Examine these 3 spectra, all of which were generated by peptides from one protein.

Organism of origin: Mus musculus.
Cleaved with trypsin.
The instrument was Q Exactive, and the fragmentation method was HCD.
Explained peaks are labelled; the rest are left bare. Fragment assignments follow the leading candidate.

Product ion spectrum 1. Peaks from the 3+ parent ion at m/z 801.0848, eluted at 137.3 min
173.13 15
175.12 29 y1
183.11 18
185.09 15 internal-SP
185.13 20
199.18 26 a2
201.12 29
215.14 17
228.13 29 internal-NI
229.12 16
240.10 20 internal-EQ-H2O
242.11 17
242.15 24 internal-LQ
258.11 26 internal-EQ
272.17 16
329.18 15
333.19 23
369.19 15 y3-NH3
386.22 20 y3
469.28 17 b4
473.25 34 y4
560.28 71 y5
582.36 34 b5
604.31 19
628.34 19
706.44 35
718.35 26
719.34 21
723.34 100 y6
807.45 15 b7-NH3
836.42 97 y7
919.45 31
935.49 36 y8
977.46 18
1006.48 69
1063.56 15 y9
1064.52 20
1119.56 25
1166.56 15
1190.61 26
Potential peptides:
  LLQNILEQEQEQVLYSSPNR: confident
Likely also present: LAVEALSSLDGDLSGR (2+), giving b2 185.13, y6 604.31, y9 919.45, y10 1006.48, y11 1119.56, y12 1190.61

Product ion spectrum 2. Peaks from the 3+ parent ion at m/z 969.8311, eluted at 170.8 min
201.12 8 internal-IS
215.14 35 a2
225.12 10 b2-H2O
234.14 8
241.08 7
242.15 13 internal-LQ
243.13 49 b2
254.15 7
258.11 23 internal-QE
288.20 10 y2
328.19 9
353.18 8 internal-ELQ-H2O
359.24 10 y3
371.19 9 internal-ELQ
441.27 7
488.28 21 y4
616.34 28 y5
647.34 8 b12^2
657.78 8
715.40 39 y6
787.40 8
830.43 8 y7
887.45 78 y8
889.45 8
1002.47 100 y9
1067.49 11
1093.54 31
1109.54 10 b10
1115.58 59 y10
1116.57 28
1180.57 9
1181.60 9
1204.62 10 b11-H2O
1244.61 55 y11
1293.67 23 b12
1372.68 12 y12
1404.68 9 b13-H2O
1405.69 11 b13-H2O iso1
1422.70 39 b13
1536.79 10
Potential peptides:
  ELISADLEHTLAELQELDGDVQEALR: fairly confident

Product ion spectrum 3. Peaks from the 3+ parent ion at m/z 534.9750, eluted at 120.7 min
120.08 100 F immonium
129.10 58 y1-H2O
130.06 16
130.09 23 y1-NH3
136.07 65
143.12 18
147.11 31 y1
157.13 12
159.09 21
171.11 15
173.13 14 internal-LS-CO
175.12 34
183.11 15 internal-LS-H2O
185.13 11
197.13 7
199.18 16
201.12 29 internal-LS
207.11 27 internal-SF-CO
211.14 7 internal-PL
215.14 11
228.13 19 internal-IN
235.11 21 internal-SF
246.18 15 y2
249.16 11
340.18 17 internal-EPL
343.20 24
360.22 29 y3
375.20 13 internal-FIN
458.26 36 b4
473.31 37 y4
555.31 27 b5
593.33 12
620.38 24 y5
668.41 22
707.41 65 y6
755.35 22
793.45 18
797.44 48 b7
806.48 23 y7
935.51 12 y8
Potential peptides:
  KLSEPLEVSFINVK: confident

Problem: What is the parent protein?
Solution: Nesprin-1 (Syne1, Q6ZWR6).